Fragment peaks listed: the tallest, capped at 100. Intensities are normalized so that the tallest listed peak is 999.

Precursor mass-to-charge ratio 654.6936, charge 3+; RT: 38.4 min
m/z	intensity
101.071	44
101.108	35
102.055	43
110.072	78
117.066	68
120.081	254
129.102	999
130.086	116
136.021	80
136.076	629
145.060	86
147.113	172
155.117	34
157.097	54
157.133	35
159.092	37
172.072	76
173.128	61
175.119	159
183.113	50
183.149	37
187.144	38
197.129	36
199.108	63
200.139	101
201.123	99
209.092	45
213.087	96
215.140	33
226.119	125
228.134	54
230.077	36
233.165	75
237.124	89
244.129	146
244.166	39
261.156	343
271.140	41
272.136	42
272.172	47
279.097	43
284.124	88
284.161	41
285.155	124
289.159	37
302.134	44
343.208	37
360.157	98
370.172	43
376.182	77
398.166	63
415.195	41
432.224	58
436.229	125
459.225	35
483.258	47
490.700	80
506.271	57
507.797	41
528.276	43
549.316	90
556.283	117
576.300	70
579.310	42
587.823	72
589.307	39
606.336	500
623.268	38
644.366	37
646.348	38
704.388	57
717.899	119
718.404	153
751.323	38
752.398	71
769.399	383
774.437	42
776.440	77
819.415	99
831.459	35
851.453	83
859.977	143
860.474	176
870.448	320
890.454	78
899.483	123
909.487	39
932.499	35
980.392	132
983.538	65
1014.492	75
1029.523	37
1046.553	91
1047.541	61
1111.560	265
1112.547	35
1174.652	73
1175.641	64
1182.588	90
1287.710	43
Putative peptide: SGVGNIFIKNLDKSIDNK
Assignment confidence: 0.99
Formula: C86H144N24O28; Error: +0.4 ppm; Share of listed intensity explained: 43%; Backbone bonds with an ion: 15 of 17; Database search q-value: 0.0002; Source protein: Polyadenylate-binding protein 1 (PABPC1, P11940); Protein positions: 96-113; Precursor neutral mass: 1961.059 Da
Peak assignments:
* 101.11 = immonium K
* 117.07 = a2
* 120.08 = immonium F
* 129.10 = y1-H2O
* 130.09 = y1-NH3
* 145.06 = b2
* 147.11 = y1
* 226.12 = b3-H2O
* 244.13 = b3
* 261.16 = y2
* 271.14 = internal VGN
* 285.16 = internal GNI
* 376.18 = y3
* 398.17 = b5-NH3
* 415.20 = b5
* 432.22 = internal GNIF
* 528.28 = b6
* 576.30 = y5
* 579.31 = y10-NH3++
* 587.82 = y10++
* 644.37 = y11++
* 704.39 = y6
* 717.90 = y12++
* 718.40 = y12++ isotope
* 774.44 = y13++
* 819.42 = y7
* 831.46 = y14++
* 851.45 = b16++
* 859.98 = y15++
* 860.47 = y15++ isotope
* 899.48 = b9-NH3
* 932.50 = y8
* 1029.52 = y9-NH3
* 1046.55 = y9
* 1174.65 = y10
* 1287.71 = y11

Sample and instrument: Taxonomy: Homo sapiens. Sample conditions: treatment: untreated. Enzyme used for proteolysis: trypsin. Instrument and fragmentation method: Orbitrap Exploris 240, HCD.